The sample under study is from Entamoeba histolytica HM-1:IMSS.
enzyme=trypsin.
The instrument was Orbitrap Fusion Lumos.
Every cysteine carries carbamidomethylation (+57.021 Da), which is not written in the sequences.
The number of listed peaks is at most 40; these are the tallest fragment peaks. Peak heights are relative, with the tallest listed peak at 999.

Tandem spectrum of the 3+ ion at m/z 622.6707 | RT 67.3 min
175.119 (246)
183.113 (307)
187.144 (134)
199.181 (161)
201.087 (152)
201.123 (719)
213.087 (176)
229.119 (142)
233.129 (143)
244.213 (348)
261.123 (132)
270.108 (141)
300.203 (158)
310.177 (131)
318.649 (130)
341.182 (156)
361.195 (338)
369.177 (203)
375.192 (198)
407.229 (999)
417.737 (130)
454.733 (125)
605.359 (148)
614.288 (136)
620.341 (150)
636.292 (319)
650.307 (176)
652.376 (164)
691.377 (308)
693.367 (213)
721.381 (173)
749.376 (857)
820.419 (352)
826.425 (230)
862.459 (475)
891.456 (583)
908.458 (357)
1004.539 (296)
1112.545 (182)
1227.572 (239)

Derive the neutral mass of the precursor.
Computed: 1864.990 Da. Method: (m/z − 1.00728) × 3.

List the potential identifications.
LPGHMNVLLAEANVPYK
Confidence in the match: 99%
Also possible: none

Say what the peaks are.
{"AE internal": 201.087, "PY-CO internal": 233.129, "PY internal": 261.123, "y2": 310.177, "b7²⁺": 375.192, "y3": 407.229, "y5": 620.341, "PGHMNV internal": 636.292, "b6": 650.307, "y6": 691.377, "b14-H2O²⁺": 721.381, "b7": 749.376, "y7": 820.419, "b8": 862.459, "y8": 891.456, "y9": 1004.539}
Probable second peptide in the scan: EVPDGVIKPTIIDGFSQENFKR (4+), giving y1 175.119, b2 229.119, y5 693.367, y7 908.458, y9 1112.545, y10 1227.572